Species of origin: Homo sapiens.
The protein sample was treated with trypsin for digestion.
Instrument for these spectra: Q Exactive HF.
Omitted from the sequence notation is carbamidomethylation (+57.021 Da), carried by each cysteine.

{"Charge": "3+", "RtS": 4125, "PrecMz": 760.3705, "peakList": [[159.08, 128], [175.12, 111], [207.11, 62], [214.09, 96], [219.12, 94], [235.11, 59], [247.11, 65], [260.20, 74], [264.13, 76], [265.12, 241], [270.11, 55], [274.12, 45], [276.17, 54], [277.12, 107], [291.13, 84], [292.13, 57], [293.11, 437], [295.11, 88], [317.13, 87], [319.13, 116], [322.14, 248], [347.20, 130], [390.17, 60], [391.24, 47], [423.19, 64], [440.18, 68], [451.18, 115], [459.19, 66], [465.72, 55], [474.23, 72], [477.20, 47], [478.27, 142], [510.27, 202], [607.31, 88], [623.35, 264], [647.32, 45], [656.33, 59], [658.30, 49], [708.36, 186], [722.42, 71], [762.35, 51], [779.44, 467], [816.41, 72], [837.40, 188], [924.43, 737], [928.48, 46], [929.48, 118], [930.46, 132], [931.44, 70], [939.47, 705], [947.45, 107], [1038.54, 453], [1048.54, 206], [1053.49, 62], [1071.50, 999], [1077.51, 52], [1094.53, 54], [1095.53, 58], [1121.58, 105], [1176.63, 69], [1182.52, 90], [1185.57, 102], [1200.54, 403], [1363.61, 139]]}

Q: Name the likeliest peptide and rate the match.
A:
#1 QYKPSASNAFM[Oxidation]VCGVLYATR - 0.99

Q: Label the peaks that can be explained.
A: 175.12 is y1+, 264.13 is a2+, 274.12 is b2-H2O+, 276.17 is y2+, 317.13 is VCG internal, 347.20 is y3+, 465.72 is b9-NH3++, 474.23 is b9++, 510.27 is y4+, 623.35 is y5+, 722.42 is y6+, 779.44 is y7+, 939.47 is y8+, 1038.54 is y9+, 1094.53 is b10+, 1095.53 is b10+ isotope, 1121.58 is y10-CH4SO+, 1185.57 is y10+

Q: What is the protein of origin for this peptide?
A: Olfactomedin-4 (OLFM4, Q6UX06), residues 425 to 444.